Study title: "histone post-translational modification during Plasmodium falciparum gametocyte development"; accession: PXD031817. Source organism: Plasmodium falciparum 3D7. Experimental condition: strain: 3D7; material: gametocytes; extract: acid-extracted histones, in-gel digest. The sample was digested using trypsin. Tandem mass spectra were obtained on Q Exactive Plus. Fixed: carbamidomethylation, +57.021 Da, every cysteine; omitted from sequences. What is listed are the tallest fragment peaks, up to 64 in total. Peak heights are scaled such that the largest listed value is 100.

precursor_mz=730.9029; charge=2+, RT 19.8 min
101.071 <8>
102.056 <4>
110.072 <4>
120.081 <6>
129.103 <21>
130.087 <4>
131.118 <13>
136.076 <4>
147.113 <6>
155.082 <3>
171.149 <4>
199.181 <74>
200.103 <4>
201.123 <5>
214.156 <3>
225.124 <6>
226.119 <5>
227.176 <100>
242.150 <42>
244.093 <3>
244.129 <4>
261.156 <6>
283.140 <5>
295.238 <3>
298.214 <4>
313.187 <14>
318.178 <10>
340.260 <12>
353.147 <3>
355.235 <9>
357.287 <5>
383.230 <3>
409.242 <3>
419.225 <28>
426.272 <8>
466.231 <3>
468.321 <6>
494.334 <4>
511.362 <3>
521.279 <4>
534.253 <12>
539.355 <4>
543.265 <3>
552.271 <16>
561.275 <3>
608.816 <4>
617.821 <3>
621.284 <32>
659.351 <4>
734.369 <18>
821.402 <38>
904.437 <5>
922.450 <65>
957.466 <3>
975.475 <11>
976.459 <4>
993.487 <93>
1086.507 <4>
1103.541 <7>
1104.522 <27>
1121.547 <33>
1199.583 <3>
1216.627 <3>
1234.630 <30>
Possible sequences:
* LLLQATSLSDTGNK, 0.99
Modifications: none | Monoisotopic mass: 1459.7882 Da | Precursor error: +2.1 ppm | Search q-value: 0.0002 | Protein's organism: Plasmodium falciparum | Observed mass: 1459.791 Da | Residues whose order the peaks leave open: none
Explained peaks: 147.113 = y1; 261.156 = y2; 318.178 = y3; 419.225 = y4; 534.253 = y5; 621.284 = y6; 734.369 = y7; 821.402 = y8; 922.450 = y9; 993.487 = y10; 1121.547 = y11; 561.275 = y11++; 1234.630 = y12; 617.821 = y12++; 227.176 = b2; 340.260 = b3; 468.321 = b4; 539.355 = b5; 129.103 = y1-H2O; 130.087 = y1-NH3; 244.129 = y2-NH3; 904.437 = y9-H2O; 975.475 = y10-H2O; 976.459 = y10-NH3; 1103.541 = y11-H2O; 1104.522 = y11-NH3; 552.271 = y11-H2O++; 1216.627 = y12-H2O; 608.816 = y12-H2O++; 199.181 = a2; 511.362 = a5; 200.103 = int. QA; 201.123 = int. SL; 214.156 = int. LQ-CO; 242.150 = int. LQ; 313.187 = int. LQA; 355.235 = int. LLQ; 426.272 = int. LLQA; 101.071 = imm Q